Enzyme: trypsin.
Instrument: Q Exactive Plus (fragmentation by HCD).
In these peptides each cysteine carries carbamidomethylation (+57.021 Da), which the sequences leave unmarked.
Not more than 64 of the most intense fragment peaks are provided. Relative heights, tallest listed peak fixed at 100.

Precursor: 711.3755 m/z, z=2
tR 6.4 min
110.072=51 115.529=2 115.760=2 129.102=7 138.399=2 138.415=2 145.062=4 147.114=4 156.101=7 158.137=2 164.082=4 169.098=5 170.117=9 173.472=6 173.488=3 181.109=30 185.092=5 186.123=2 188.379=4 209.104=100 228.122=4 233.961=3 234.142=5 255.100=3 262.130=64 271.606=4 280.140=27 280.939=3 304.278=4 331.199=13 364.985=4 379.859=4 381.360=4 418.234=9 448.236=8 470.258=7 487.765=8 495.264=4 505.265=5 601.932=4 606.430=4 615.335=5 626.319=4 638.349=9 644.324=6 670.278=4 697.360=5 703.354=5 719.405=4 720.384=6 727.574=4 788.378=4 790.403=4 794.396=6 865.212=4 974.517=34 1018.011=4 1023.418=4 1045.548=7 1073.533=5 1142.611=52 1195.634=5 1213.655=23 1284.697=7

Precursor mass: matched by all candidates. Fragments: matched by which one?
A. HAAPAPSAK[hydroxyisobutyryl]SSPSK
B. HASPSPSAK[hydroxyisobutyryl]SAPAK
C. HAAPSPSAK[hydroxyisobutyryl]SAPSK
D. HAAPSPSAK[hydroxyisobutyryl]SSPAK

A = HAAPAPSAK[hydroxyisobutyryl]SSPSK. The matched b and y ions number 16 for A, 4 for B, 9 for C and 7 for D.

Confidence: 90%
Peak labels: 209.104 [b2], 262.130 [b3-H2O], 1142.611 [y11], 110.072 [imm(H)], 974.517 [y9], 181.109 [a2], 280.140 [b3], 1213.655 [y12], 331.199 [y3], 418.234 [y4], 448.236 [b5], 487.765 [y9(2+)], 1045.548 [y10], 1284.697 [y13], 129.102 [y1-H2O], 169.098 [internal AP], 185.092 [internal PS], 234.142 [y2], 1195.634 [y12-H2O], 505.265 [y5], 1073.533 [b11-H2O], 703.354 [b8], 719.405 [y6], 147.114 [y1]